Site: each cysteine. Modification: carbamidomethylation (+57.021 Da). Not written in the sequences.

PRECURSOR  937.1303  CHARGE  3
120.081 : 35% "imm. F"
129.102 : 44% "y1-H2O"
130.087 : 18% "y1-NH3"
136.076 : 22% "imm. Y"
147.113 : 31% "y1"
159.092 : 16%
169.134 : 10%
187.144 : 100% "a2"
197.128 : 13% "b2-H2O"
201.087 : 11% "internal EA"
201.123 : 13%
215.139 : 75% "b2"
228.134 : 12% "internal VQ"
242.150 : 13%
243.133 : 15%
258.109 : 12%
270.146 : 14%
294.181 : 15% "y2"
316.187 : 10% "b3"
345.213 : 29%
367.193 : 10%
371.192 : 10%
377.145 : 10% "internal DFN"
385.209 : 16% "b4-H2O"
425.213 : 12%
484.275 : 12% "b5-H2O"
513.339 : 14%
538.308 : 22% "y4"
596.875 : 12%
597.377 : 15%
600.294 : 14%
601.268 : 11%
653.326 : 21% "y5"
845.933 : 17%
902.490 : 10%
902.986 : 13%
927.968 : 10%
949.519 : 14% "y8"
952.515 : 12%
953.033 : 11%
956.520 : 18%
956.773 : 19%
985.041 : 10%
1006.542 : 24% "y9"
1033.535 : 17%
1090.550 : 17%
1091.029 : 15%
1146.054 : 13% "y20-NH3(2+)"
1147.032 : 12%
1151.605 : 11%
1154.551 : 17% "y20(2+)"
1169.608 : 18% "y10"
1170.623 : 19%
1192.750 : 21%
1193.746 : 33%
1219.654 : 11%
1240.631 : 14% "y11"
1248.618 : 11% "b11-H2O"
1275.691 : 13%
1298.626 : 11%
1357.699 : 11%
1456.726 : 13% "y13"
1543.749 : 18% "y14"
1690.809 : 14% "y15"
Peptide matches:
1) TLTSVQDFNLFSSEAYGPAKN(deam)LMFK: 98%
Chemical formula: C128H193N29O40S
Calculated mass: 2808.3680 Da
Intensity explained: 54%
Backbone bonds with an ion: 14 of 24
Stretches of unproven order: T1-L2, S4-V5, Q6-L10, S13-E14, P18-K20, L22-M23

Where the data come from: Sample organism: Dicentrarchus labrax. The sample: material: blood serum. Protease for the digest: trypsin. MS instrument: Orbitrap Exploris 480.